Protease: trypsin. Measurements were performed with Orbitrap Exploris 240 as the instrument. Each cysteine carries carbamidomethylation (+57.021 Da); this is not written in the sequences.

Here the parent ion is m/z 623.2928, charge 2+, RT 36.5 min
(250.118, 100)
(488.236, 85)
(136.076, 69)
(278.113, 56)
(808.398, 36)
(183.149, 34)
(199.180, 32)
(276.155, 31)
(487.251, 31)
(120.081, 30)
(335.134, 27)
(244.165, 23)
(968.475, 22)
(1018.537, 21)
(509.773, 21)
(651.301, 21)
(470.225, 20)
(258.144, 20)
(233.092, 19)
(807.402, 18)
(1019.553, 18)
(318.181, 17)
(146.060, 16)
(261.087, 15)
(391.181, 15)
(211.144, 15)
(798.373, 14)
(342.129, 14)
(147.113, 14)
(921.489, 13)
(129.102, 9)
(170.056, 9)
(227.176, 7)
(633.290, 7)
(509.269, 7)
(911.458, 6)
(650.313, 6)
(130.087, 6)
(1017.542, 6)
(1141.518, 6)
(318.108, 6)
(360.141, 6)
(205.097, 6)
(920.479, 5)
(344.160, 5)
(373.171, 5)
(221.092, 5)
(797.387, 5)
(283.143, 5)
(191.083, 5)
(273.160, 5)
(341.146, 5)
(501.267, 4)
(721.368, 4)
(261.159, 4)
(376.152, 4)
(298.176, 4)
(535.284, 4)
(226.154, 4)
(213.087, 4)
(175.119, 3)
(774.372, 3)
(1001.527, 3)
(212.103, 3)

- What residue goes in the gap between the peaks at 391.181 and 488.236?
  The difference is 97.055, which corresponds to proline (P), residue mass 97.053.

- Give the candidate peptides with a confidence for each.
  1. NYGLFYPN(deam)EK (0.99)

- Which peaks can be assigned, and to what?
  120.081	imm(F)
129.102	y_1-H2O
130.087	y_1-NH3
136.076	imm(Y)
147.113	y_1
213.087	PN(deam) internal
221.092	YG internal
250.118	a_2
258.144	y_2-H2O
261.087	b_2-NH3
261.159	LF internal
276.155	y_2
278.113	b_2
318.108	b_3-NH3
318.181	GLF internal
335.134	b_3
342.129	PN(deam)E internal
373.171	y_3-H2O
376.152	YPN(deam) internal
391.181	y_3
470.225	y_4-H2O
488.236	y_4
633.290	y_5-H2O
651.301	y_5
798.373	y_6
911.458	y_7
968.475	y_8

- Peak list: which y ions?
  y1, y2, y3, y4, y5, y6, y7 and y8.

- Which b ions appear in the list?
  b2 and b3.

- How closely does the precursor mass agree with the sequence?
  Theoretical m/z = 623.2930, thus error = -0.2 ppm.